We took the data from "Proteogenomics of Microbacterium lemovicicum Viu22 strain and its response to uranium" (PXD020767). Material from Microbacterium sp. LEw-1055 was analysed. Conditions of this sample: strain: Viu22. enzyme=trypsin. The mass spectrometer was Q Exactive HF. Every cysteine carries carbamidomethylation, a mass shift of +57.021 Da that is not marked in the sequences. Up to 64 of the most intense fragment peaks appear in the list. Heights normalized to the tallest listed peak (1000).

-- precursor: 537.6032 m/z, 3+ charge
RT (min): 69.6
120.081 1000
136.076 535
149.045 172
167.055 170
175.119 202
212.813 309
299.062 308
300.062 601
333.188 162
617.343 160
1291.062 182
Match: YQAELANGFGNLASR
Probability correct: 60%
Measured neutral mass: 1609.788 Da
Fragment matches:
120.081 1000 "F immonium"
136.076 535 "Y immonium"
149.045 172 "?"
167.055 170 "?"
175.119 202 "y1"
212.813 309 "?"
299.062 308 "?"
300.062 601 "?"
333.188 162 "y3"
617.343 160 "y6"
1291.062 182 "?"